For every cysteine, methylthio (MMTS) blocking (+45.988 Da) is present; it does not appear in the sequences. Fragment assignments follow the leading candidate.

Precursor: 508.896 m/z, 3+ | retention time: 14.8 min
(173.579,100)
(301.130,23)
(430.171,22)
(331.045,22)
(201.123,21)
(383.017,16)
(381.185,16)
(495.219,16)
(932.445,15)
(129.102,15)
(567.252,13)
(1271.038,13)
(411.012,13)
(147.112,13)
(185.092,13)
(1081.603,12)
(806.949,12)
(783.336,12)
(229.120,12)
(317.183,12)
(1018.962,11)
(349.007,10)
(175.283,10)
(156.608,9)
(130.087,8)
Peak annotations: 147.11 y1 | 381.19 y3 | 495.22 y4 | 567.25 y11++ | 229.12 b2 | 129.10 y1-H2O | 130.09 y1-NH3 | 317.18 y3-CH4SO | 932.45 y10-CH4SO | 783.34 b8-H2O | 201.12 a2 | 430.17 int. EYH
Call: VEYHAGGSTQNSM[Oxidation]K
Assignment confidence: 90%
Competing matches: none in contention
Mods: oxidation on M13
Chemical formula: C62H97N19O24S
Calculated mass: 1523.6675 Da
Intensity explained: 40%
Cleavages seen: 5 of 13
Measured neutral mass: 1523.666 Da
Stretches of unproven order: V1-E2, H4-Q10, S12-M13

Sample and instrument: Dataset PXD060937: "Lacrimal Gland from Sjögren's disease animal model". Organism of origin: Mus musculus. Lacrimal glands lysed in 8 M urea buffer, sonicated; 200 µg protein digested with trypsin/Lys-C on S-Trap; nanoLC (C18, 120 min gradient) on Orbitrap Fusion, DDA top-20 HCD, label-free quantitation. Recorded for this sample: material: lacrimal gland; strain: BALB/c; health: healthy control; time: 38 weeks of age; extract: urea lysate, S-Trap tryptic digest. The digesting enzyme was trypsin. How were the spectra acquired? On Orbitrap Fusion ETD, using HCD.